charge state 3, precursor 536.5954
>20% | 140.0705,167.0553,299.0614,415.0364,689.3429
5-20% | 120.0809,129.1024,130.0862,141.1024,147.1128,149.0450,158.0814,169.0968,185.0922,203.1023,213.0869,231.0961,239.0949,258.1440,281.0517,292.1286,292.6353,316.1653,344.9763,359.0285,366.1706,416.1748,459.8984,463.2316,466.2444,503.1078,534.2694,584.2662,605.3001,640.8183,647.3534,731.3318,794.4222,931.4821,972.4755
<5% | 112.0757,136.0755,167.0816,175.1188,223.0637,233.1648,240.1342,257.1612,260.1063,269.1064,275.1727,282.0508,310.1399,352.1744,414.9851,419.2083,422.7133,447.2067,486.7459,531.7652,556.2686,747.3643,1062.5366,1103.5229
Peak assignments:
ion	m/z
y1	147.11
y2	275.17
y4	463.23
y5	534.27
y6	647.35
y7	794.42
y8	931.48
y8++	466.24
y9++	531.77
y10++	605.30
y11++	640.82
y12++	689.34
y12+++	459.90
b2	231.10
b13++	731.33
y1-H2O	129.10
y1-NH3	130.09
y2-H2O	257.16
y2-NH3	258.14
b2-H2O	213.09
b3-H2O	310.14
a2	203.10
int AGM	260.11
int PAF	316.17
int FMH	416.17
int PAFM	447.21
int PAFMH	584.27
imm. F	120.08
Match: ETPAFMHFIAGMQK 0.99
Chemical formula: C73H110N18O19S2
Monoisotopic mass: 1606.7636 Da
Precursor mass error: +0.5 ppm
Explained intensity: 44%
Backbone bonds with an ion: 11 of 13
Protein match: L-glutamine synthetase (Pden_1397, A1B1V4)
Species: Paracoccus denitrificans
Measured neutral mass: 1606.764 Da
Order not shown by the fragments: E1-T2, G11-M12

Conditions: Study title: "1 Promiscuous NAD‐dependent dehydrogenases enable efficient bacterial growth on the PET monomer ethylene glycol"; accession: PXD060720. Species of origin: Paracoccus denitrificans SD1. Experimental condition: material: cells. Protein cleavage by trypsin. The instrument in this experiment was Orbitrap Exploris 480; ions were fragmented by HCD.